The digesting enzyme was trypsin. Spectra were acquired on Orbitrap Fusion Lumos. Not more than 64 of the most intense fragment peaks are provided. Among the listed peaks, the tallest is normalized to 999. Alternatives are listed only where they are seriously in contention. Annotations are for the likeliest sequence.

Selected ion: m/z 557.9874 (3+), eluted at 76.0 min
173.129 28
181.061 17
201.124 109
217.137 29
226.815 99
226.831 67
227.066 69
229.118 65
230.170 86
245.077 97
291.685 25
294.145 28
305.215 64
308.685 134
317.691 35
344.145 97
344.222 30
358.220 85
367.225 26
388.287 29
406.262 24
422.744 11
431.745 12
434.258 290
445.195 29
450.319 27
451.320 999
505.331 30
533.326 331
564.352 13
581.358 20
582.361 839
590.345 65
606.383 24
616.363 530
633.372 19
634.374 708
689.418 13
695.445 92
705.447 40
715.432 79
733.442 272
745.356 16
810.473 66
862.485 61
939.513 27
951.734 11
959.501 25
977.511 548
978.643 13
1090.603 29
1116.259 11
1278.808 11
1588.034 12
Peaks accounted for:
m/z 451.320: y_1
m/z 582.361: y_2
m/z 291.685: y_2++
m/z 695.445: y_3
m/z 810.473: y_4
m/z 939.513: y_5
m/z 434.258: b_1
m/z 533.326: b_2
m/z 634.374: b_3
m/z 733.442: b_4
m/z 862.485: b_5
m/z 977.511: b_6
m/z 1090.603: b_7
m/z 564.352: y_2-H2O
m/z 616.363: b_3-H2O
m/z 715.432: b_4-H2O
m/z 959.501: b_6-H2O
m/z 406.262: a_1
m/z 505.331: a_2
m/z 606.383: a_3
m/z 705.447: a_4
m/z 173.129: int VT-CO
m/z 201.124: int VT
m/z 227.066: int ED-H2O
m/z 229.118: int VE
m/z 245.077: int ED
m/z 344.145: int VED
m/z 445.195: int TVED
m/z 305.215: whole tag
Rank 1: [TMTpro]-EVTVEDLMK[TMTpro]
Estimated probability: 99%
Other contenders: nothing close
Molecular formula: C61[13C]14H128N12[15N]4O23S; Intensity explained: 86%; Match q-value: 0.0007; Stretches of unproven order: none